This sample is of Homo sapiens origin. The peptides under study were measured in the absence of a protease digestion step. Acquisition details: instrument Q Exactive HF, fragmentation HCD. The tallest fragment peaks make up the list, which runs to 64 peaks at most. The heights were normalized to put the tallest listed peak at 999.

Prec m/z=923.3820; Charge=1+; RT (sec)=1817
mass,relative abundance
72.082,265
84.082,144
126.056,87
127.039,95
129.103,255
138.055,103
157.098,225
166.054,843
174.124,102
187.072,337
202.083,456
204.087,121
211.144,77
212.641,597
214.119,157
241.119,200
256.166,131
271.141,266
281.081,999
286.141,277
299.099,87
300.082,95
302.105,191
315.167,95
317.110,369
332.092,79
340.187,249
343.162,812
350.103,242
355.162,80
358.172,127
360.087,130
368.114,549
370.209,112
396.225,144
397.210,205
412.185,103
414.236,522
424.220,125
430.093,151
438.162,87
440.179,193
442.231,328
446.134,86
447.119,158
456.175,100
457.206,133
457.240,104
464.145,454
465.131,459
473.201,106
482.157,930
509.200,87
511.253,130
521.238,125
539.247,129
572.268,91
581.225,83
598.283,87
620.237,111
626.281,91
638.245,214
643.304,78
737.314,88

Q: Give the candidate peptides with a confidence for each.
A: GEVGVNSDM(ox), very strong

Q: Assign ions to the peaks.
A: 166.054: y1; 281.081: y2; 368.114: y3; 482.157: y4; 581.225: y5; 638.245: y6; 737.314: y7; 187.072: b2; 286.141: b3; 343.162: b4; 442.231: b5; 643.304: b7; 350.103: y3-H2O; 464.145: y4-H2O; 465.131: y4-NH3; 620.237: y6-H2O; 424.220: b5-H2O; 539.247: b6-NH3; 626.281: b7-NH3; 315.167: a4; 414.236: a5; 129.103: internal VG-CO; 157.098: internal VG; 202.083: internal NS; 214.119: internal VN; 256.166: internal VGV; 271.141: internal GVN; 299.099: internal NSD-H2O; 317.110: internal NSD; 358.172: internal GVNS; 370.209: internal VGVN; 72.082: immonium V

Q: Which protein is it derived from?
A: Protein TASOR 2 (TASOR2, Q5VWN6), residues 1814 to 1822.

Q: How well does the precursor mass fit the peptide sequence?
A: Against the calculated m/z of 923.3775, the error is +4.9 ppm.

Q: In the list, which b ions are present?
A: b2, b3, b4, b5 and b7.

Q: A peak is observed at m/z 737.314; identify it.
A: m/z 737.314, ion y7, the last 7 residues (VGVNSDM), charge 1+.